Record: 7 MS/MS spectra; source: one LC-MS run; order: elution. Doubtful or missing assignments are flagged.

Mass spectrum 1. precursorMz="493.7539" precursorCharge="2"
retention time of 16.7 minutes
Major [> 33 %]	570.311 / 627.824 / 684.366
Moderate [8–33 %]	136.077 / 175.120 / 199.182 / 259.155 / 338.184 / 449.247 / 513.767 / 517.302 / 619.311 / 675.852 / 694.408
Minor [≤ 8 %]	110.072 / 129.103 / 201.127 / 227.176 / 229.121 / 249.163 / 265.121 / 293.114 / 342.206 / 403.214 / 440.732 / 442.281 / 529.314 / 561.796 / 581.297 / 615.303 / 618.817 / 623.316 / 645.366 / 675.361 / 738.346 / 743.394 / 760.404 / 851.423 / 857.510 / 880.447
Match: ISHAEHHR, 85%
Observed mass: 985.493 Da
Identified fragments: imm. H at 110.072; y1 at 175.120; b2 at 201.127; b3 at 338.184

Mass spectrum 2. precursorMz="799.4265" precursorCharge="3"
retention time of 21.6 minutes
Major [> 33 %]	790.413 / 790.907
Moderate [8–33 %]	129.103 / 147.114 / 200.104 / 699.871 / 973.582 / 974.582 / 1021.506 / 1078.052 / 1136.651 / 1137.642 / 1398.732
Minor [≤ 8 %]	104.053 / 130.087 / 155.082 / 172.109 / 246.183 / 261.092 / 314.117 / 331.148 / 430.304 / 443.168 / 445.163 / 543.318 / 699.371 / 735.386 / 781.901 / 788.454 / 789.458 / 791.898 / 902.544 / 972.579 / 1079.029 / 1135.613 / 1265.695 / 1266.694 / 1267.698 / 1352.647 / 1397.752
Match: KIIGDESPMTARPADSLAPGLEK, 60%
Observed mass: 2395.258 Da
Identified fragments: imm. M at 104.053; y1-18 at 129.103; y1-17 at 130.087; y1 at 147.114; y5 at 543.318; b15^2+ at 791.898; y20^2+ at 1021.506; y21^2+ at 1078.052
Likely co-fragmented peptide: QAMEYAIDKDALVK (2+, m/z 797.91): b2 at 200.104; y2 at 246.183; b3 at 331.148; y4 at 430.304; y7 at 788.454; y9 at 972.579

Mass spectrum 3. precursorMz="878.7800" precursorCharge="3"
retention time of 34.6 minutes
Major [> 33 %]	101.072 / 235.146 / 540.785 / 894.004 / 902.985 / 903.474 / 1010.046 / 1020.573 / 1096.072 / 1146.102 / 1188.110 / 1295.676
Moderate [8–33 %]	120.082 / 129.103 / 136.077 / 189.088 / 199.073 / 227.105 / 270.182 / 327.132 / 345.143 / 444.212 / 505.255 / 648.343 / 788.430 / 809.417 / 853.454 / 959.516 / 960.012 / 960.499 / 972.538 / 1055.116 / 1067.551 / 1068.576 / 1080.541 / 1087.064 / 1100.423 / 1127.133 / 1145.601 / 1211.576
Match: DTQVGDTITEAENPALFALPGYRR, 90%
Observed mass: 2633.318 Da
Identified fragments: imm. Q at 101.072; imm. F at 120.082; imm. Y at 136.077; a2 at 189.088; b2-18 at 199.073; b3-18 at 327.132; b3 at 345.143; b4 at 444.212; y16^2+ at 902.985; y17^2+ at 959.516; y17^2+ 13C at 960.012; y18^2+ at 1010.046; y19^2+ at 1067.551; y20-18^2+ at 1087.064; y20^2+ at 1096.072; y21^2+ at 1145.601; y21^2+ 13C at 1146.102

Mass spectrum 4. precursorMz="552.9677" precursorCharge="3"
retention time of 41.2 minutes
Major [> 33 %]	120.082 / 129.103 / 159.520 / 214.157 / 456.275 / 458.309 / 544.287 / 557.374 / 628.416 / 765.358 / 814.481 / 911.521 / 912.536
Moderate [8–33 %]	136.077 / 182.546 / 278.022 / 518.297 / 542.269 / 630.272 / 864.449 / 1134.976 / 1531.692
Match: MVDWTIPGEAVILGR, 90%
Observed mass: 1655.881 Da
Identified fragments: y9^2+ at 456.275; y4 at 458.309; y5 at 557.374; y6 at 628.416; y8 at 814.481; y9 at 911.521

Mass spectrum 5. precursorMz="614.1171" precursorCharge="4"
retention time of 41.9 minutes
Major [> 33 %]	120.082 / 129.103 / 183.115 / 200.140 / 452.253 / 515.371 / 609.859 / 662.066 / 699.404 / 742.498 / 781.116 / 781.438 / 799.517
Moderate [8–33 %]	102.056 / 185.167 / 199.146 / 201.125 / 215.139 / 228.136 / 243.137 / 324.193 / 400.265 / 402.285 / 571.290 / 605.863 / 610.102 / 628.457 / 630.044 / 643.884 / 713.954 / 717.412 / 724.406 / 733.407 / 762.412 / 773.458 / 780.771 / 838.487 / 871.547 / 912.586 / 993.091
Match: QVLEPFADKVVVDTLGNLIVRK, 90%
Observed mass: 2452.439 Da
Identified fragments: imm. E at 102.056; imm. F at 120.082; y1-18 at 129.103; internal VV at 199.146; a2 at 200.140; internal TL at 215.139; b2 at 228.136; internal LE at 243.137; b3-17 at 324.193; y7^2+ at 400.265; y3 at 402.285; b4-18 at 452.253; y4 at 515.371; y11-17^2+ at 605.863; p-17^4+ at 609.859; y5 at 628.457; y18^3+ at 662.066; y6 at 742.498; b14-18^2+ at 762.412; y7 at 799.517

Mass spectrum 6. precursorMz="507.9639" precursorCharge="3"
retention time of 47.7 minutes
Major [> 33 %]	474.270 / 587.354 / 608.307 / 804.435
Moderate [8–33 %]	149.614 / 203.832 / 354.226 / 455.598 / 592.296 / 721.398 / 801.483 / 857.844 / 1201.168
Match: EHLDILTLLGIER, 90%
Observed mass: 1520.870 Da
Identified fragments: y4 at 474.270; y5 at 587.354; b5 at 608.307; b6 at 721.398; y7 at 801.483; b7-18 at 804.435

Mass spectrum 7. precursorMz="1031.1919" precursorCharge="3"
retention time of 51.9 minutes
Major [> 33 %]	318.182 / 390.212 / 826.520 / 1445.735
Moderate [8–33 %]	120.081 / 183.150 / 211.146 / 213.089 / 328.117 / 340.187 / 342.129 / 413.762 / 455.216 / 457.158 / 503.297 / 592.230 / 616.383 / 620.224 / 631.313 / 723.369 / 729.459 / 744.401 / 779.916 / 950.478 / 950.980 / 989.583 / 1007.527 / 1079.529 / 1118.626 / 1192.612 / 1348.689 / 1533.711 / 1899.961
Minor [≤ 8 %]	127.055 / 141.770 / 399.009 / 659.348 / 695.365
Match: GLFMPIEYQLPDELPDDEYPLLLGTGR, 99%
Observed mass: 3090.554 Da
Identified fragments: imm. F at 120.081; internal PI-28 at 183.150; internal PI at 211.146; internal PD at 213.089; b3 at 318.182; internal PDD at 328.117; internal PIE at 340.187; internal PDE at 342.129; y4 at 390.212; y8^2+ at 413.762; internal LPDE at 455.216; internal PDDE at 457.158; y5 at 503.297; y6 at 616.383; internal PDDEY at 620.224; internal PIEYQ at 631.313; y13^2+ at 723.369; y7 at 729.459; internal PIEYQL at 744.401; y14^2+ at 779.916; y8 at 826.520; y17^2+ at 950.478; y17^2+ 13C at 950.980; y9 at 989.583; b9 at 1079.529; y10 at 1118.626; b10 at 1192.612; y12 at 1348.689; y13 at 1445.735; y17 at 1899.961

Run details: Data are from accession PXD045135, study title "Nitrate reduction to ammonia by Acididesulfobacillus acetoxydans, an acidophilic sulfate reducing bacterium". The sample derives from Acididesulfobacillus acetoxydans. Recorded for this sample: strain: DSM 29876; material: cells; medium: anoxic basal medium with glycerol and yeast extract; time: mid-exponential phase; treatment: nitrate as electron acceptor (20 mM nitrate). Protein digestion was performed with trypsin. The mass spectrometer used was Orbitrap Exploris 480, with HCD as the fragmentation method.